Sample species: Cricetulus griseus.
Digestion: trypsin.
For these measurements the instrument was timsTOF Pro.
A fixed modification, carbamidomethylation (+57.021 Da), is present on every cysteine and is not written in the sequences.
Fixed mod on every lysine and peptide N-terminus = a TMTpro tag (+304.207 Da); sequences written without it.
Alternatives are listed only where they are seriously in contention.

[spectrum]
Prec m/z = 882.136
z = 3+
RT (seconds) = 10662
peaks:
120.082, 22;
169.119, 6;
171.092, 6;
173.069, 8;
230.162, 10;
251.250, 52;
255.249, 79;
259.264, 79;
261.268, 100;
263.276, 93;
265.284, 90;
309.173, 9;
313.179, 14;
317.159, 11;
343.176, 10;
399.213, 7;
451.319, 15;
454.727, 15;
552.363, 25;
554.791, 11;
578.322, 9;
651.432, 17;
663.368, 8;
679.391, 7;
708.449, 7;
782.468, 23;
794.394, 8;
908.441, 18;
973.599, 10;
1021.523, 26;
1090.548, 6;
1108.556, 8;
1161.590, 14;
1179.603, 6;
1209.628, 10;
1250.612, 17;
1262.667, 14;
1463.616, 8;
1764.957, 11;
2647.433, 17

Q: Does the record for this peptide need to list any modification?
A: No, none to report.

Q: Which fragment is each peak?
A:
y1+: 451.319
y2+: 552.363
b2+: 578.322
y3+: 651.432
y4+: 782.468
b4+: 794.394
b5+: 908.441
b6+: 1021.523
b7-H2O+: 1090.548
b7+: 1108.556
b8-H2O+: 1161.590
b8+: 1179.603
b9+: 1250.612

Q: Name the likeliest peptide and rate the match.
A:
- CLSENISAAIQANGEMVTK (very strong, 99%)

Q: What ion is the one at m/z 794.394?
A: That's b4+ at m/z 794.394, in other words the first 4 residues (CLSE), charge 1+.

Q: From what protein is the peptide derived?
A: Exportin-1 (H671_1g3232, A0A061II77), residues 701 to 719 (other genes whose proteins hold it: 2).

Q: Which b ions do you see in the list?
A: b2, b4, b5, b6, b7, b8 and b9.